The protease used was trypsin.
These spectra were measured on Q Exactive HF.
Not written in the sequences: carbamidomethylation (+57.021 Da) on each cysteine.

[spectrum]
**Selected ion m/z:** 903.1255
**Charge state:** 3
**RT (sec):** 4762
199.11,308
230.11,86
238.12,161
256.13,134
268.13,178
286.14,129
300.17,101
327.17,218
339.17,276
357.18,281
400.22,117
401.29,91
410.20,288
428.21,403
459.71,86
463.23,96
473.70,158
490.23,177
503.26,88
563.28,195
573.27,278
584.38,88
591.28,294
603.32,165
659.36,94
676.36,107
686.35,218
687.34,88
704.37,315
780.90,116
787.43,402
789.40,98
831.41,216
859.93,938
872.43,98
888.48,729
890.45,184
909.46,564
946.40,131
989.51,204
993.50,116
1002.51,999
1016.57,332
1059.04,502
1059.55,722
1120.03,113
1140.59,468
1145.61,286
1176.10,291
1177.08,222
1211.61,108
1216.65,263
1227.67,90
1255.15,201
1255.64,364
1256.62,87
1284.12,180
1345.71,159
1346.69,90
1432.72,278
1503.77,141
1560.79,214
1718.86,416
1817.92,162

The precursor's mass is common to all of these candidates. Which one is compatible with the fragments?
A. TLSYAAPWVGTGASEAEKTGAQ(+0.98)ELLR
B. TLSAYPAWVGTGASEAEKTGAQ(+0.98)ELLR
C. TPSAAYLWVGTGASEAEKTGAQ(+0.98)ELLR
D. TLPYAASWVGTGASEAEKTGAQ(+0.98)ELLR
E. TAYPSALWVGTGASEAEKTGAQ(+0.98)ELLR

C = TPSAAYLWVGTGASEAEKTGAQ(+0.98)ELLR.

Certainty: 95%
Peak identities:
- 199.11: b2
- 230.11: SAA internal
- 238.12: PSA-H2O internal
- 256.13: PSA internal
- 268.13: b3-H2O
- 286.14: b3
- 300.17: LW internal
- 327.17: PSAA internal
- 339.17: b4-H2O
- 357.18: b4
- 400.22: a5
- 401.29: y3
- 410.20: b5-H2O
- 428.21: b5
- 463.23: YLW internal
- 490.23: PSAAY internal
- 563.28: a6
- 573.27: b6-H2O
- 591.28: b6
- 603.32: PSAAYL internal
- 659.36: y5
- 686.35: b7-H2O
- 704.37: b7
- 780.90: y15^2
- 787.43: y7
- 831.41: y16^2
- 859.93: y17^2
- 872.43: b8-H2O
- 888.48: y8
- 890.45: b8
- 909.46: y18^2
- 989.51: b9
- 993.50: y19-H2O^2
- 1002.51: y19^2
- 1016.57: y9
- 1059.04: y20^2
- 1059.55: y20^2+i
- 1140.59: y21^2
- 1145.61: y10
- 1176.10: y22^2
- 1211.61: y23^2
- 1216.65: y11
- 1345.71: y12
- 1432.72: y13
- 1503.77: y14
- 1560.79: y15
- 1718.86: y17
- 1817.92: y18